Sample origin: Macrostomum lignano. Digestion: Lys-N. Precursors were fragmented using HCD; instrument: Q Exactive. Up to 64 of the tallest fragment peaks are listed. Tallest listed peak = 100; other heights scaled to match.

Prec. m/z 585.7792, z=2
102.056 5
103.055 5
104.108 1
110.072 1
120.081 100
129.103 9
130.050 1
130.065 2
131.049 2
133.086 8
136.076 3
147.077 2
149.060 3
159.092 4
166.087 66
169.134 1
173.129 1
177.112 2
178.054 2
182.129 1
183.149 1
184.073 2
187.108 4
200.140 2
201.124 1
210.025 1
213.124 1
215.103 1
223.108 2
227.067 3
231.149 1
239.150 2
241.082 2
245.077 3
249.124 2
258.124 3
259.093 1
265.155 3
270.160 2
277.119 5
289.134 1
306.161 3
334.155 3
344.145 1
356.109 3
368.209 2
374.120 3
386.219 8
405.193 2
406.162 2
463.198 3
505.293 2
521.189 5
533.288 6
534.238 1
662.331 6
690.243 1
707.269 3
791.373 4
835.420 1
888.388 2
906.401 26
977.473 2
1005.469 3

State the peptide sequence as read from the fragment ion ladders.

A precursor at m/z 585.7792 with charge 2+ means a neutral mass of 1169.544 Da.

b series, reading in from the N-terminus, initial value a proton (1.007):
b2 200.140: +199.133 = tentatively A + K, order unknown
b3 386.219: +186.079 = W
b4 533.288: +147.069 = F
b5 662.331: +129.043 = E
b6 791.373: +129.042 = E
b7 906.401: +115.028 = D
b8 1005.469: +99.068 = V
Delta (MH+ - H2O - last b): 147.07 = F

These singly charged ions give only part of the sequence: (199.133 Da)WFEEDVF.

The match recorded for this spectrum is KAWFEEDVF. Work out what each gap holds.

The gap of 199.133 is KA, calculated 199.132.
The peptide's calculated mass is 1169.539 Da.

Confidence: high, 99%
Matched peaks:
102.056 imm E
120.081 imm F
159.092 imm W
166.087 y1+
182.129 b2-H2O+
187.108 DV-CO internal
200.140 b2+
215.103 DV internal
227.067 ED-H2O internal
241.082 EE-H2O internal
245.077 ED internal
249.124 FE-CO internal
258.124 AW internal
259.093 EE internal
265.155 y2+
277.119 FE internal
306.161 WF-CO internal
334.155 WF internal
344.145 EDV internal
356.109 EED-H2O internal
368.209 b3-H2O+
374.120 EED internal
386.219 b3+
405.193 AWF internal
406.162 FEE internal
463.198 WFE internal
505.293 a4+
521.189 FEED internal
533.288 b4+
534.238 AWFE internal
662.331 b5+
791.373 b6+
888.388 b7-H2O+
906.401 b7+
977.473 a8+
1005.469 b8+